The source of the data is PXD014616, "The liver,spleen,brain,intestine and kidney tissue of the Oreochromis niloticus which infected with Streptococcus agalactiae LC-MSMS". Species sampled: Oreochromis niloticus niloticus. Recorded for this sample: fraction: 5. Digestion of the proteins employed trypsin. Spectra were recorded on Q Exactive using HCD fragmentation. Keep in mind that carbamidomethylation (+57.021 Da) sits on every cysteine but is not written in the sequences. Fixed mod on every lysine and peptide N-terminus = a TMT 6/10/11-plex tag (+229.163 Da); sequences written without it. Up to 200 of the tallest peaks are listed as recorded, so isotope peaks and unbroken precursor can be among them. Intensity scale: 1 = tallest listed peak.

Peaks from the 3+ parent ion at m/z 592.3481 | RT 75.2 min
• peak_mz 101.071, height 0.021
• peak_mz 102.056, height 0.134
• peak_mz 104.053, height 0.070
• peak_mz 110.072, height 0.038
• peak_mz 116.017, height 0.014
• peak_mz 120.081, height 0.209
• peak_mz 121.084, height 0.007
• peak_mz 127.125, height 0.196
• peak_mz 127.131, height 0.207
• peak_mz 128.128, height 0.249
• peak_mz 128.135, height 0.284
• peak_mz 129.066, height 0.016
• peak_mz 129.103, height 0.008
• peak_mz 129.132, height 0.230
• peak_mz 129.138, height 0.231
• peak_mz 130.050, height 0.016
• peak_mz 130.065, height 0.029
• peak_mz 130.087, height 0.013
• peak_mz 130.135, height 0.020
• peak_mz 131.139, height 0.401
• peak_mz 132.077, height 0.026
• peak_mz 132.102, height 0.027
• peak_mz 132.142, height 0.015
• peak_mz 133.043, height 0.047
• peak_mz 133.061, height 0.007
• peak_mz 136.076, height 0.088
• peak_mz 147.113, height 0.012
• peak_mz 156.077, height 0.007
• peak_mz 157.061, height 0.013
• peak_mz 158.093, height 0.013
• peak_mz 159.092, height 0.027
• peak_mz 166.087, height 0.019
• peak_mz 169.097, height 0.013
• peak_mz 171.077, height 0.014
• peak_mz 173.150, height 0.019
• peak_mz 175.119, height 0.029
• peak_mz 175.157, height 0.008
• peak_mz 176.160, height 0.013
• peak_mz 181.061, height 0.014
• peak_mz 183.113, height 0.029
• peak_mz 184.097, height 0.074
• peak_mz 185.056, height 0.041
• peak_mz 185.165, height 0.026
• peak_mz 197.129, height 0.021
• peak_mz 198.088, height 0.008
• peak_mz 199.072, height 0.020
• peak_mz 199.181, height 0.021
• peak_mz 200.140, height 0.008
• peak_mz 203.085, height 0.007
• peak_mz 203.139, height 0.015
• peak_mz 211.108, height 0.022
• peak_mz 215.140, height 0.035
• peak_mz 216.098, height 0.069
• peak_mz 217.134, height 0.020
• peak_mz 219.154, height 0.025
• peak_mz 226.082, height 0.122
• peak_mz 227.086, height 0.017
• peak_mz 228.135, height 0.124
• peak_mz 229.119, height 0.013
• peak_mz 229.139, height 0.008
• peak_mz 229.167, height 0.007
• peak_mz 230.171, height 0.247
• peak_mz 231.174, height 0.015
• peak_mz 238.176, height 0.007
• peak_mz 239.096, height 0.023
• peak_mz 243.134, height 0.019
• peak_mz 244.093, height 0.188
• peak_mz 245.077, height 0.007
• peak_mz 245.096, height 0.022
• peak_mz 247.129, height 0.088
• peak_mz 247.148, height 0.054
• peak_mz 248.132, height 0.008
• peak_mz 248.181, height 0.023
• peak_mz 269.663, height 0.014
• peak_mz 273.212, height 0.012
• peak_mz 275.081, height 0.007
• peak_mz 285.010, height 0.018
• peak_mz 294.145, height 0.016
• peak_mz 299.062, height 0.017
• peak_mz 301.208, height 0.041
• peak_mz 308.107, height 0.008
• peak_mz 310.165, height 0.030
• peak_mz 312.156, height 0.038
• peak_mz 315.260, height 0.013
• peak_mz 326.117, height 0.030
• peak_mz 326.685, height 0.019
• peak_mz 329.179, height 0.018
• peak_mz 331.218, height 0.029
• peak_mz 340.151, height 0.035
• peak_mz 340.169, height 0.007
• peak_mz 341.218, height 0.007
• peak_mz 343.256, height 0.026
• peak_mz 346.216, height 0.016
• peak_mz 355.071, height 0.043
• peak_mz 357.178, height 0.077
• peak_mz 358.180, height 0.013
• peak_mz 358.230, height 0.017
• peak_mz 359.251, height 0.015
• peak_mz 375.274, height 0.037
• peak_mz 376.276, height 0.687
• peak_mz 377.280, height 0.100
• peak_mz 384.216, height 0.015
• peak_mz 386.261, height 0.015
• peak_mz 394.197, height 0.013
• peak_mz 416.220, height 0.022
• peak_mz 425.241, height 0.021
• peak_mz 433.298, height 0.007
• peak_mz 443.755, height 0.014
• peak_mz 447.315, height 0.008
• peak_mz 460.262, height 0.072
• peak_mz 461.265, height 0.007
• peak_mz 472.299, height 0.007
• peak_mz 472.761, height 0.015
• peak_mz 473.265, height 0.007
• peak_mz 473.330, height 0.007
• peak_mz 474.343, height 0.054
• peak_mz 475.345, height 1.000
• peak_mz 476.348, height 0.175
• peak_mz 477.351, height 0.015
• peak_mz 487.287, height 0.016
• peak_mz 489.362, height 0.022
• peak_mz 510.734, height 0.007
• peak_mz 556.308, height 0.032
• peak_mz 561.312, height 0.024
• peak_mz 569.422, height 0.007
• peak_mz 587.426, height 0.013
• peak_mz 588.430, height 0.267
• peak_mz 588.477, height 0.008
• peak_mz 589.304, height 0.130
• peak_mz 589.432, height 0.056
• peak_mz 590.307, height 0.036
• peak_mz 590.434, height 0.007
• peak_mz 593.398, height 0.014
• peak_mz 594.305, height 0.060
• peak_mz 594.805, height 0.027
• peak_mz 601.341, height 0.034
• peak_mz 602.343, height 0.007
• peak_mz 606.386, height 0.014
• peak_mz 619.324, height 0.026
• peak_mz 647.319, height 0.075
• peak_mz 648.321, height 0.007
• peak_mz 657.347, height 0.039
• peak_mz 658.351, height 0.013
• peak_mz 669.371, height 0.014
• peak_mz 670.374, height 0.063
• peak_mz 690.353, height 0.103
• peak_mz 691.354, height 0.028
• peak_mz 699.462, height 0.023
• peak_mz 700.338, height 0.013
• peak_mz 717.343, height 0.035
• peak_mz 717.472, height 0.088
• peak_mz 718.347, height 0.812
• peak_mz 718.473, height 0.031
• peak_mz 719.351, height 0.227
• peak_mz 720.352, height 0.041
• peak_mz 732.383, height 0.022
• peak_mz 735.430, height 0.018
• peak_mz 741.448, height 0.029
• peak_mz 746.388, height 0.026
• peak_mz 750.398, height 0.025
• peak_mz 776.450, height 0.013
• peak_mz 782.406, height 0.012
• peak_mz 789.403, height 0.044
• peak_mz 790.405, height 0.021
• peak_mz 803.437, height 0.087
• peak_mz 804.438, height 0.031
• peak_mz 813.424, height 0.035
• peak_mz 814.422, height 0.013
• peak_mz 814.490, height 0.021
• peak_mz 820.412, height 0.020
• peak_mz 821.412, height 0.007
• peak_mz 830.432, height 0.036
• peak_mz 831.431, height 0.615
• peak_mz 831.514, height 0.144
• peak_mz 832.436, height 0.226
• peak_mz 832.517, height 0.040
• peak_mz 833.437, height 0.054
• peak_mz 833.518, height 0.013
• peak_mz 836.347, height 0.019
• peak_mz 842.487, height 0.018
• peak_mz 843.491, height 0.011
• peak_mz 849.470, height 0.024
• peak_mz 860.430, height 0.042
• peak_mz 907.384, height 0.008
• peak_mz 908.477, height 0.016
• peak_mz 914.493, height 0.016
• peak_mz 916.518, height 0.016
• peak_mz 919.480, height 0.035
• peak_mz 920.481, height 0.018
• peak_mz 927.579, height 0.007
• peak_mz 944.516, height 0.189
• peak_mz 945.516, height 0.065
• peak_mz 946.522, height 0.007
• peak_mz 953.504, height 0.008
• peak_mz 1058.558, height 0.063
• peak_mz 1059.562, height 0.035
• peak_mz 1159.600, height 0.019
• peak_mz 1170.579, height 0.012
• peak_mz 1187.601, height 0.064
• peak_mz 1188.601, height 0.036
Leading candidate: TEEEIINEIVK (99%)
Molecular formula: C73[13C]8H137N15[15N]2O26; Calculated mass: 1774.0130 Da; Precursor error: +5.3 ppm; Bonds covered: 10 of 10; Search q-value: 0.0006; Observed mass: 1774.022 Da
Peak annotations: [(102.056, "immonium E"), (127.125, "reporter"), (127.131, "reporter"), (128.128, "reporter"), (128.135, "reporter"), (129.132, "reporter"), (129.138, "reporter"), (130.135, "reporter"), (131.139, "reporter"), (132.142, "reporter M+1"), (200.140, "int IN-CO"), (215.140, "int EI-CO"), (216.098, "int NE-CO"), (226.082, "int NE-H2O"), (227.086, "int NE-H2O M+1"), (228.135, "int IN"), (229.139, "int IN M+1"), (230.171, "cleaved tag"), (231.174, "cleaved tag M+1"), (238.176, "y2^2"), (243.134, "int EI"), (244.093, "int NE"), (245.096, "int NE M+1"), (331.218, "b1"), (341.218, "int IIN"), (357.178, "int INE"), (358.180, "int INE M+1"), (359.251, "y1-NH3"), (376.276, "y1"), (377.280, "y1 M+1"), (460.262, "b2"), (461.265, "b2 M+1"), (475.345, "y2"), (476.348, "y2 M+1"), (477.351, "y2 M+2"), (561.312, "a3"), (588.430, "y3"), (589.304, "b3"), (589.432, "y3 M+1"), (590.307, "b3 M+1"), (590.434, "y3 M+2"), (690.353, "a4"), (691.354, "a4 M+1"), (699.462, "y4-H2O"), (700.338, "b4-H2O"), (717.472, "y4"), (718.347, "b4"), (718.473, "y4 M+1"), (719.351, "b4 M+1"), (720.352, "b4 M+2"), (803.437, "a5"), (804.438, "a5 M+1"), (813.424, "b5-H2O"), (814.422, "b5-H2O M+1"), (814.490, "y5-NH3"), (831.431, "b5"), (831.514, "y5"), (832.436, "b5 M+1"), (832.517, "y5 M+1"), (833.437, "b5 M+2"), (833.518, "y5 M+2"), (916.518, "a6"), (927.579, "y6-NH3"), (944.516, "b6"), (945.516, "b6 M+1"), (946.522, "b6 M+2"), (1058.558, "b7"), (1059.562, "b7 M+1"), (1159.600, "a8"), (1170.579, "b8-NH3"), (1187.601, "b8"), (1188.601, "b8 M+1")]